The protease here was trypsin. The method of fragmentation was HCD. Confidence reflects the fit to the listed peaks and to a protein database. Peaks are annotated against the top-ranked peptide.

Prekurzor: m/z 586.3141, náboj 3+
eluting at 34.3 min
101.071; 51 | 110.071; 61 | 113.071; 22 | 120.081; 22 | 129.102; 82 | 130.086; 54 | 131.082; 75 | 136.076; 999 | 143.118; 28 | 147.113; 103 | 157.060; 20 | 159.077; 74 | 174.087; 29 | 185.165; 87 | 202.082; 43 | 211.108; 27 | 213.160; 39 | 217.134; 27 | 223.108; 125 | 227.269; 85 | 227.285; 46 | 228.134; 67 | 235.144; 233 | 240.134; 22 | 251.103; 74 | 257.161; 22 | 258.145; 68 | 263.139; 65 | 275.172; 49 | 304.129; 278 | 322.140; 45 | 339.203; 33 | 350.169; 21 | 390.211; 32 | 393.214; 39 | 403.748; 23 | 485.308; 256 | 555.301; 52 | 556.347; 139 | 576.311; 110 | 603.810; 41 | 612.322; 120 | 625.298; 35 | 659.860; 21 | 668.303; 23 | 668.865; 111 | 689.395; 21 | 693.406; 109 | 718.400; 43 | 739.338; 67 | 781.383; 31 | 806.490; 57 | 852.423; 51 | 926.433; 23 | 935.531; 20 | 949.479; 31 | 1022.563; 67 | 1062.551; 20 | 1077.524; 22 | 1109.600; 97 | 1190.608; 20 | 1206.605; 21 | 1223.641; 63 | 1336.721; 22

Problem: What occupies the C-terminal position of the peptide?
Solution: The residue is lysine (K).

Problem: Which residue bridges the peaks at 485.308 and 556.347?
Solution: The gap amounts to 71.039; the matching residue is alanine (A) at residue mass 71.037.

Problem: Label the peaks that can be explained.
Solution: 101.071 is Imm-Q, 110.071 is Imm-H, 129.102 is y1-H2O, 130.086 is y1-NH3, 131.082 is a2, 136.076 is Imm-Y, 147.113 is y1, 159.077 is b2, 174.087 is int. NS-CO, 185.165 is int. VL-CO, 202.082 is int. NS, 213.160 is int. VL, 223.108 is int. SY-CO, 228.134 is int. LN, 235.144 is int. YV-CO, 251.103 is int. SY, 257.161 is y2-H2O, 258.145 is y2-NH3, 263.139 is int. YV, 275.172 is y2, 304.129 is b3-H2O, 322.140 is b3, 339.203 is int. PLQ, 350.169 is int. SYV, 403.748 is y7 2+, 485.308 is y4, 555.301 is y10 2+, 556.347 is y5, 603.810 is y11-NH3 2+, 612.322 is y11 2+, 659.860 is y12-H2O 2+, 668.865 is y12 2+, 693.406 is y6, 718.400 is y13 2+, 806.490 is y7, 935.531 is y8, 1022.563 is y9, 1109.600 is y10, 1206.605 is y11-NH3, 1223.641 is y11, 1336.721 is y12

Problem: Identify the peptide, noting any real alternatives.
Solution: ASYVLNSSELHAPLQK - confident, 99%

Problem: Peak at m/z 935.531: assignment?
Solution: Ion y8 is the peak at m/z 935.531: the last 8 residues (ELHAPLQK), charge 1+.